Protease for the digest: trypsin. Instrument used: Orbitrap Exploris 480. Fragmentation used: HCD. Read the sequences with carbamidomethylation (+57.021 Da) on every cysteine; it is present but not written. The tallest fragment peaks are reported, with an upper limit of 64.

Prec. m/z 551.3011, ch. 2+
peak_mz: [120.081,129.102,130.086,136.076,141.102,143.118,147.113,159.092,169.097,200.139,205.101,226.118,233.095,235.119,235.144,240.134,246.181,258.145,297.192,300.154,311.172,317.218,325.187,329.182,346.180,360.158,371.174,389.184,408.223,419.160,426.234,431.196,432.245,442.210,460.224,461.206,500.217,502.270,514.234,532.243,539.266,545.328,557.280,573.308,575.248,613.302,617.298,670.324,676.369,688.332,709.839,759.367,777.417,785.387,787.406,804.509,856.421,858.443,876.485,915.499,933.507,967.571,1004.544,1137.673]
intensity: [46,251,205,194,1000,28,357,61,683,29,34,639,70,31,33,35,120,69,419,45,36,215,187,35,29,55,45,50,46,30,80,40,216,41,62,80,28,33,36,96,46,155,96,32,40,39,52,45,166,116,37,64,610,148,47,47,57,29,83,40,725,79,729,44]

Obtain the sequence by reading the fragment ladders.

The precursor sits at m/z 551.3011 with charge 2+, so the neutral mass is 1100.588 Da.

Here is the y series, read from the C-terminus and starting from water plus a proton (19.018):
y1 147.113: +128.095 = K
y2 246.181: +99.068 = V
y3 317.218: +71.037 = A
y4 432.245: +115.027 = D
y5 545.328: +113.083 = L/I
y6 676.369: +131.041 = M
y7 777.417: +101.048 = T
y8 876.485: +99.068 = V
y9 933.507: +57.022 = G
y10 1004.544: +71.037 = A
End of the y ladder to MH+: 97.05 = P

Stepping through the b ions from the N-terminus, beginning from a proton (1.007):
b2 169.097: +168.090 = a gap that could be A + P
b3 226.118: +57.021 = G
b4 325.187: +99.069 = V
b5 426.234: +101.047 = T
b6 557.280: +131.046 = M
b8 785.387: +228.107 = a gap that could be D + L/I, or E + V, or M + P
b9 856.421: +71.034 = A
(MH+ - H2O) less the final b ion: 227.16 = a gap that could be K + V

The peptide that matches is PAGVTMIDAVK, with a calculated mass of 1100.590 Da. These steps cannot tell L from I.

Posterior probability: 99%
What each peak is: 141.102 a2; 1004.544 y10; 933.507 y9; 169.097 b2; 226.118 b3; 777.417 y7; 297.192 a4; 147.113 y1; 129.102 y1-H2O; 432.245 y4; 317.218 y3; 130.086 y1-NH3; 325.187 b4; 676.369 y6; 545.328 y5; 785.387 b8; 246.181 y2; 557.280 b6; 876.485 y8; 461.206 int TMID; 426.234 b5; 233.095 int TM; 258.145 int GVT; 856.421 b9; 360.158 int MID; 389.184 int GVTM; 539.266 b6-H2O; 408.223 b5-H2O; 300.154 int IDA; 915.499 y9-H2O; 431.196 int MIDA; 329.182 int AGVT; 240.134 int GVT-H2O; 205.101 int TM-CO; 346.180 int TMI